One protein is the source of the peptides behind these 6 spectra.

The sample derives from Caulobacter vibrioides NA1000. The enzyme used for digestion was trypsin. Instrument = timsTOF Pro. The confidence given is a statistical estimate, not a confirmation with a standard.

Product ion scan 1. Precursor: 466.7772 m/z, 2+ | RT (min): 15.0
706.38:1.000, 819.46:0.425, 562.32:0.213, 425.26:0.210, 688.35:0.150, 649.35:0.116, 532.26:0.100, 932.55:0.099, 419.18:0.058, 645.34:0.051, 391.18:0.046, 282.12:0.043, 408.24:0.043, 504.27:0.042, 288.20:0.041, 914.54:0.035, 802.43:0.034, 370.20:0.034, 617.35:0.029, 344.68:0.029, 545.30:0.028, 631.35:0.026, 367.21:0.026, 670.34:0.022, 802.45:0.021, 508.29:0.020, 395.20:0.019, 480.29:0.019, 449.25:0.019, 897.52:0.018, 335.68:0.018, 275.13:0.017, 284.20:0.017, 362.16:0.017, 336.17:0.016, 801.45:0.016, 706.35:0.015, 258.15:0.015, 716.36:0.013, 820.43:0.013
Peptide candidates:
1) LLGSHHIR (0.99)
Peak labels: y6 (706.38); y7 (819.46); y4 (562.32); y3 (425.26); y5 (649.35); p (932.55); internal-GSHH (419.18); b6 (645.34); internal-GSH (282.12); y3-17 (408.24); y2 (288.20); y7-17 (802.43); a6 (617.35); y6-18^2 (344.68); y4-17 (545.30); y5-18 (631.35); b5 (508.29); internal-HH (275.13); b3 (284.20); internal-SHH (362.16); y7-18 (801.45); internal-LGS (258.15)

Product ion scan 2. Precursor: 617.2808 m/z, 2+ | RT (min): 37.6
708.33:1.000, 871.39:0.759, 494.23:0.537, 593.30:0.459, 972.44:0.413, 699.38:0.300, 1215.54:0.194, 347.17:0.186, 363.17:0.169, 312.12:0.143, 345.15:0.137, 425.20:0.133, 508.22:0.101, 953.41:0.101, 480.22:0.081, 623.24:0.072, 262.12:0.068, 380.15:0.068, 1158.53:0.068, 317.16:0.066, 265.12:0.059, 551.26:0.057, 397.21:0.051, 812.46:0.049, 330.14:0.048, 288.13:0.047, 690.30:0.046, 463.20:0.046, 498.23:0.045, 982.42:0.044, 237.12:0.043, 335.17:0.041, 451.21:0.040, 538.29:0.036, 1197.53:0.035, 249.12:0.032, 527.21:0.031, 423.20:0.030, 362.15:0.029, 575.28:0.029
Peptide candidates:
1) GGFTYDVFGDR (0.99)
Peak labels: y6 (708.33); y7 (871.39); y4 (494.23); y5 (593.30); y8 (972.44); y3 (347.17); b4 (363.17); b4-18 (345.15); b5-18 (508.22); b6-18 (623.24); b3 (262.12); internal-TYD (380.15); y10-18 (1158.53); internal-TY (265.12); y9-18^2 (551.26); y3-17 (330.14); internal-TY-28 (237.12); a4 (335.17); internal-FT (249.12)

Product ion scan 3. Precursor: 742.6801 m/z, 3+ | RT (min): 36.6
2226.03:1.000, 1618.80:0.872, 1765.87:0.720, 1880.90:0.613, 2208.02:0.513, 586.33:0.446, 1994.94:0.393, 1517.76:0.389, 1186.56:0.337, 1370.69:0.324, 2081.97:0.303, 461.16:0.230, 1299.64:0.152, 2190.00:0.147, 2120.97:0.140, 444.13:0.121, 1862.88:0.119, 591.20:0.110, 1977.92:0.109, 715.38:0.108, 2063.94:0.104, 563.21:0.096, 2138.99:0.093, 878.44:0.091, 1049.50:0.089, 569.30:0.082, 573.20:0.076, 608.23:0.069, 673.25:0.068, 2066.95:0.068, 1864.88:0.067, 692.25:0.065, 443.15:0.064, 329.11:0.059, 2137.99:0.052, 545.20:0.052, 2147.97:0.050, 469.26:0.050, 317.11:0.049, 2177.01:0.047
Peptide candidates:
1) SGSNDFTFALHGNYEPNSLR (0.99)
Peak labels: p (2226.03); y14 (1618.80); y15 (1765.87); y16 (1880.90); y5 (586.33); y17 (1994.94); y13 (1517.76); y10 (1186.56); y12 (1370.69); y18 (2081.97); b5 (461.16); y11 (1299.64); y19-18 (2120.97); b5-17 (444.13); y16-18 (1862.88); b6-17 (591.20); y17-17 (1977.92); y6 (715.38); y18-18 (2063.94); y19 (2138.99); y7 (878.44); y9 (1049.50); b6 (608.23); b7-17 (692.25); b5-18 (443.15); b4-17 (329.11); internal-FALH (469.26); internal-SND (317.11)

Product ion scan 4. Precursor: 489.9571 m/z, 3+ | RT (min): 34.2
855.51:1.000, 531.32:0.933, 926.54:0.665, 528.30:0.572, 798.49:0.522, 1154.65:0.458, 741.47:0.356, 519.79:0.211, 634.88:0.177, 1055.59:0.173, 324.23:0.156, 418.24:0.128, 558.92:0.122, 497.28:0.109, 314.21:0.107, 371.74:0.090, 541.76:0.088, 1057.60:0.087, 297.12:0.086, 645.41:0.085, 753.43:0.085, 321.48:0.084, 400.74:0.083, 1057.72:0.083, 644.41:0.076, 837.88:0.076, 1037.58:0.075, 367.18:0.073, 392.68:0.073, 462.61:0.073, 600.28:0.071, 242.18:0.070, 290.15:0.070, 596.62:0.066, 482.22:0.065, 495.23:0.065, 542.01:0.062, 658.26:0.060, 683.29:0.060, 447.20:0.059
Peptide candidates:
1) SLIVEAGGPIIKDR (0.99)
Peak labels: y8 (855.51); y4 (531.32); y9 (926.54); y10^2 (528.30); y7 (798.49); y11 (1154.65); y6 (741.47); y10 (1055.59); internal-PII (324.23); y3 (418.24); b3 (314.21); y5 (644.41); y10-18 (1037.58); y2 (290.15)

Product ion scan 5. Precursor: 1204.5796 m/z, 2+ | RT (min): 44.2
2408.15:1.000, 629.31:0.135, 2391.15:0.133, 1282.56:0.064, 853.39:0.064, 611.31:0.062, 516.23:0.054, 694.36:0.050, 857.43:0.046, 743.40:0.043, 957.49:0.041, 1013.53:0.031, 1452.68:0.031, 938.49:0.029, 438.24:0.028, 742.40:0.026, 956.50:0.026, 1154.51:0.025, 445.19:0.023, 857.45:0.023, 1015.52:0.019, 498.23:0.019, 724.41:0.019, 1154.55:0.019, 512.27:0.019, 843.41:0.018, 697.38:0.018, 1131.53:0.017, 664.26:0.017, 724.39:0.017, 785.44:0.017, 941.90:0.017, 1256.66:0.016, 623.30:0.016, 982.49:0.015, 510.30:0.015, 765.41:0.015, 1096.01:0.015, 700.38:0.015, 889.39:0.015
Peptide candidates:
1) ISEDALLDVGIQNWC[Carbamidomethyl]AANGYAK (0.99)
Peak labels: p (2408.15); b6 (629.31); y11 (1282.56); b6-18 (611.31); b5 (516.23); y7 (694.36); b8 (857.43); b10 (1013.53); y13 (1452.68); b9-18 (938.49); y4 (438.24); b7 (742.40); b9 (956.50); y10 (1154.51); b4 (445.19); b5-18 (498.23); b7-18 (724.39); y18^2 (982.49); y20-17^2 (1096.01)

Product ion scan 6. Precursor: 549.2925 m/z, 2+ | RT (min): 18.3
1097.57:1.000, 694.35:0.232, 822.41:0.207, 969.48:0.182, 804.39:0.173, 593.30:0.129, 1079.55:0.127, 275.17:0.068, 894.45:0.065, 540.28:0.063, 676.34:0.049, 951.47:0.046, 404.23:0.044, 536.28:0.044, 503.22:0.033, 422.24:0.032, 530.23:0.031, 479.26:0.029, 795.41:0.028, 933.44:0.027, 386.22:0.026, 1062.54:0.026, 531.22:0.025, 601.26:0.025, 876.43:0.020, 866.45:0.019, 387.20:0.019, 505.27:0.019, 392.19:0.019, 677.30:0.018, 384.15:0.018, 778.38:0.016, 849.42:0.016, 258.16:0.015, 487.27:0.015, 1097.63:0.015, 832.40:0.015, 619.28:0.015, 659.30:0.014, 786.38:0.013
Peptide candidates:
1) KFQTGGGFAGK (0.99)
Peak labels: p (1097.57); y8 (694.35); y9 (822.41); y10 (969.48); y7 (593.30); y3 (275.17); b9 (894.45); p-18^2 (540.28); b7 (676.34); b10 (951.47); b3 (404.23); y6 (536.28); y4 (422.24); y5 (479.26); b3-18 (386.22); b9-18 (876.43); a9 (866.45); b3-17 (387.20); b4 (505.27); b2-18 (258.16); b4-18 (487.27)

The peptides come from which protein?
OAR protein (CCNA_00974, A0A0H3C6X0).

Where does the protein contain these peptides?
SGSNDFTFALHGNYEPNSLR (267-286), SLIVEAGGPIIKDR (306-319), LLGSHHIR (485-492), KFQTGGGFAGK (540-550), GGFTYDVFGDR (598-608), ISEDALLDVGIQNWCAANGYAK (745-766).

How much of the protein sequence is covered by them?
86 of 1055 residues, which is 8%.